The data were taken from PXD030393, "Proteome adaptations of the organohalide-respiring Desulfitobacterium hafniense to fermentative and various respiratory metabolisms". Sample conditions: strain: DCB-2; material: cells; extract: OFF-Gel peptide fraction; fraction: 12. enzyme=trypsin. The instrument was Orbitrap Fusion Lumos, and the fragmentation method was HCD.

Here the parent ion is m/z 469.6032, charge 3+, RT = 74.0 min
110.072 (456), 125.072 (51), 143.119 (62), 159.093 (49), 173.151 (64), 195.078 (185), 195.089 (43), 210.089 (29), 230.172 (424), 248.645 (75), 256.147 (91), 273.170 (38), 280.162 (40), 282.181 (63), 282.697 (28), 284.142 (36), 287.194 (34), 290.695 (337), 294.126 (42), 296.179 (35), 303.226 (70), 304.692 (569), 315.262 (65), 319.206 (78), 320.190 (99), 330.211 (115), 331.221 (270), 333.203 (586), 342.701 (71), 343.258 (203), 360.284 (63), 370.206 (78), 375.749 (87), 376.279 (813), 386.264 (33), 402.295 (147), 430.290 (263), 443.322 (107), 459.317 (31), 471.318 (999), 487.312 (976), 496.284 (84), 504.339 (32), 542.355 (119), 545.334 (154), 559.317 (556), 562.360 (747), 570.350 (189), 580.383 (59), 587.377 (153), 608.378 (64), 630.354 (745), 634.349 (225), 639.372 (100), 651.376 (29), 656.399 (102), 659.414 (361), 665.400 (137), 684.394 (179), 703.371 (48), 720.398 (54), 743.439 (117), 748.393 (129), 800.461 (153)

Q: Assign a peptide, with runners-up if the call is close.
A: {"[TMT6plex]-TVGM[Oxidation]NPWK[TMT6plex]": 0.99}

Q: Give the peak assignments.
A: [(159.093, "imm(W)"), (230.172, "cleaved tag"), (273.170, "y_2-NH3^2"), (303.226, "a_1"), (330.211, "y_3^2"), (331.221, "b_1"), (376.279, "y_1"), (402.295, "a_2"), (430.290, "b_2"), (459.317, "a_3"), (487.312, "b_3"), (545.334, "y_2-NH3"), (562.360, "y_2"), (570.350, "b_4-CH4SO"), (634.349, "b_4"), (659.414, "y_3"), (684.394, "b_5-CH4SO"), (720.398, "a_5"), (748.393, "b_5")]

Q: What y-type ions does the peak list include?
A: y1, y2 and y3.

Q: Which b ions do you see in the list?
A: b1, b2, b3, b4 and b5.